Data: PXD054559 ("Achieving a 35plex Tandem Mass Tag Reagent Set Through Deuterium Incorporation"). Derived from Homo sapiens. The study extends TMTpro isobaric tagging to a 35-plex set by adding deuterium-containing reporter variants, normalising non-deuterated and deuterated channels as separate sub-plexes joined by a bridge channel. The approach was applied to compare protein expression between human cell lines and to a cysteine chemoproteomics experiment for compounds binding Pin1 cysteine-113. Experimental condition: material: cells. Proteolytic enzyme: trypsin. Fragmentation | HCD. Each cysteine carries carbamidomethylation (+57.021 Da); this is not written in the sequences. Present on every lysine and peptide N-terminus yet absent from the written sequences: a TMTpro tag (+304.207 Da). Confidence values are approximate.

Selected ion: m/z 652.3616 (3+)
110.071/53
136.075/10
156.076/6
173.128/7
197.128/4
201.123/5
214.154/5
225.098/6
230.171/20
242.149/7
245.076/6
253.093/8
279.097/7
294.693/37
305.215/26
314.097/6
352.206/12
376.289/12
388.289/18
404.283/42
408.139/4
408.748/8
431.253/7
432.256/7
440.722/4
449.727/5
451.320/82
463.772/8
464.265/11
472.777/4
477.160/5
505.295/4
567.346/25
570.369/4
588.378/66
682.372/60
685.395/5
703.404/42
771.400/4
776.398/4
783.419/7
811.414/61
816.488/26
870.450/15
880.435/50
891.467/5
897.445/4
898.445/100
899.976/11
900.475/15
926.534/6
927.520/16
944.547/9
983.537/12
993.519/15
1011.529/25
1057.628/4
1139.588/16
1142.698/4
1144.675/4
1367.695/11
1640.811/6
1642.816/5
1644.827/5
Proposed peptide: VYDESIQLDHK
Match probability: 99%
PTMs: only the fixed ones; Calculated mass: 1954.0657 Da; Precursor error: -1.4 ppm; Matched intensity: 86%; Backbone bonds with an ion: 10 of 10
Annotated peaks:
451.320	y1
588.378	y2
294.693	y2++
703.404	y3
352.206	y3++
816.488	y4
408.748	y4++
944.547	y5
472.777	y5++
1057.628	y6
776.398	y10++
404.283	b1
567.346	b2
682.372	b3
811.414	b4
898.445	b5
1011.529	b6
1139.588	b7
1367.695	b9
570.369	y2-H2O
685.395	y3-H2O
926.534	y5-H2O
927.520	y5-NH3
463.772	y5-H2O++
464.265	y5-NH3++
880.435	b5-H2O
993.519	b6-H2O
376.289	a1
783.419	a4
870.450	a5
983.537	a6
173.128	internal SI-CO
201.123	internal SI
214.154	internal IQ-CO
225.098	internal DH-CO
242.149	internal IQ
245.076	internal DE
253.093	internal DH
279.097	internal YD
408.139	internal YDE
110.071	Imm-H
136.075	Imm-Y
305.215	whole tag